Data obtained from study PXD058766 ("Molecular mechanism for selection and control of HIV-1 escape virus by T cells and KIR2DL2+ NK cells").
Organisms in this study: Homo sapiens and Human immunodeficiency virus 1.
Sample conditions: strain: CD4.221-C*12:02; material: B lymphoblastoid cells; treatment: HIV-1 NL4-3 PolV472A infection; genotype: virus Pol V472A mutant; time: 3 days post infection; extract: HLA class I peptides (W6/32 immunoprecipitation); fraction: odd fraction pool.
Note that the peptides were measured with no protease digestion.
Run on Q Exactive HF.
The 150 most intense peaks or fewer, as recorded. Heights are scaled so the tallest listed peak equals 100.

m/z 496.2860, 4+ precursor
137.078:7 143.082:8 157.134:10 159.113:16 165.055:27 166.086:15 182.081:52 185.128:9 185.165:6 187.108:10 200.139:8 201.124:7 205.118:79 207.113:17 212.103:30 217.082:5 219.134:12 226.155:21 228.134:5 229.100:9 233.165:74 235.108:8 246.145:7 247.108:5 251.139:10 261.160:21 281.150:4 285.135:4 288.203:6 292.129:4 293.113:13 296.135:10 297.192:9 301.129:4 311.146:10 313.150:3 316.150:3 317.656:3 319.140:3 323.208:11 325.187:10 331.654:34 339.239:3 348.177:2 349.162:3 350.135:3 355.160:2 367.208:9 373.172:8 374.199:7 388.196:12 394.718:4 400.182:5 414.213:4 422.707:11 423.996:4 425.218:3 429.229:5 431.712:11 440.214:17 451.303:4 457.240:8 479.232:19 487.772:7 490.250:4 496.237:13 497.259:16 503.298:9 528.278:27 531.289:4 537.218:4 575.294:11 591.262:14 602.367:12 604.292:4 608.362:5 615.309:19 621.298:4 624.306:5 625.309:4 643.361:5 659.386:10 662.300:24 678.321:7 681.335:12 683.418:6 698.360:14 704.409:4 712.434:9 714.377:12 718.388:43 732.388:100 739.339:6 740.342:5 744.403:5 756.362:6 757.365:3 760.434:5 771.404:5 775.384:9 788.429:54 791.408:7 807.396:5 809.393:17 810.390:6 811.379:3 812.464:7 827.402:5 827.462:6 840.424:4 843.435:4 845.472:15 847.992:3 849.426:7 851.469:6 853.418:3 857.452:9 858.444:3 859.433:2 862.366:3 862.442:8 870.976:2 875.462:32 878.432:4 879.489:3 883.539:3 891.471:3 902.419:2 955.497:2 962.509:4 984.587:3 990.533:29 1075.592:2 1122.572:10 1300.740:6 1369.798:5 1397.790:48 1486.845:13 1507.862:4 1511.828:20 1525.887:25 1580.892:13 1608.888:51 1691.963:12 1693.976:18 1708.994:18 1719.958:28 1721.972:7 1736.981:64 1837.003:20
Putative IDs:
- KPPKIAFTTKIYHPNIN 90%
Modified residues: none
Monoisotopic mass: 1981.1149 Da
Error: -0.0 ppm
Matched intensity: 13%
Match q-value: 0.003
Protein: Ubiquitin-conjugating enzyme E2 D1 (UBE2D1, P51668)
Protein's organism: Homo sapiens
Precursor neutral mass: 1981.115 Da
Assigned peaks: 226.16 b2, 228.13 y2-H2O, 246.15 y2, 323.21 b3, 440.21 y4-NH3, 451.30 b4, 457.24 y4, 853.42 y7-NH3, 883.54 b8, 984.59 b9, 1525.89 b13, 1708.99 a15, 1719.96 b15-NH3, 1736.98 b15, 1837.00 y16-NH3
Probably co-isolated: FLKNVGESV (2+, m/z 496.77): 205.12 y2, 261.16 b2, 490.25 y5, 503.30 b4, 602.37 b5, 604.29 y6, 659.39 b6, 732.39 y7, 788.43 b7, 845.47 y8, 875.46 b8